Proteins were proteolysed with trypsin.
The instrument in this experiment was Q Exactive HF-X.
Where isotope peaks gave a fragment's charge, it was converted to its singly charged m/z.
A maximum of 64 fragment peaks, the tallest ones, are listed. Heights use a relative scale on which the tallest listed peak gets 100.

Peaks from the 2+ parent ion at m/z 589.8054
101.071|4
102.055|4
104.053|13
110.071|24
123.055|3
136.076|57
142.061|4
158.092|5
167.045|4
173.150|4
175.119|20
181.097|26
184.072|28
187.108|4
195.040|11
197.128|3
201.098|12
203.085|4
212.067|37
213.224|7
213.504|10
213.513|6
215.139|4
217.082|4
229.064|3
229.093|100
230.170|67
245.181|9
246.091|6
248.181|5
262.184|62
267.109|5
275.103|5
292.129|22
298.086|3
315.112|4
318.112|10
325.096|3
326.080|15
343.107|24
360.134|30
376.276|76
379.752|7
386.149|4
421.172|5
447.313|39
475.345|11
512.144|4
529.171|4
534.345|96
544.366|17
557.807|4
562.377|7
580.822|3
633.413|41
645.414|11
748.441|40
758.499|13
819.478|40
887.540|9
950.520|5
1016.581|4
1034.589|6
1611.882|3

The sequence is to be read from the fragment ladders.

The precursor m/z of 589.8054 at charge 2+ translates to a neutral mass of 1177.596 Da.

The y-ion series, read from the C-terminus, with a start of 19.018 (water plus a proton):
y1 376.276: +357.258 = K(+229.16)
y2 447.313: +71.037 = A
y3 534.345: +87.032 = S
y4 633.413: +99.068 = V
y5 748.441: +115.028 = D
y6 819.478: +71.037 = A
y7 950.520: +131.042 = M
Mass difference, last y ion to MH+: 228.08 = a gap that may be M + P, or N + N (this step gives no order)

The b ions, taken from the N-terminus, build up from a proton (1.007):
b2 229.093: +228.086 = a gap that may be M + P, or N + N (this step gives no order)
b3 360.134: +131.041 = M

The steps fix <gap 228.086>MADVSAK(tmt), where a mass stands for residues that they leave open.

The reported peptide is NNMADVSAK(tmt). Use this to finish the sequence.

- NN: calculated 228.086, observed 228.086
Calculated mass 1177.596 Da; observed 1177.596 Da.

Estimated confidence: 99%
Ion assignments:
104.05: Imm-M
187.11: internal VS
201.10: a2
203.09: internal MA
212.07: b2-17
229.09: b2
230.17: whole tag
246.09: internal NM
318.11: internal MAD
343.11: b3-17
360.13: b3
376.28: y1
447.31: y2
529.17: b5-17
534.35: y3
633.41: y4
748.44: y5
819.48: y6
950.52: y7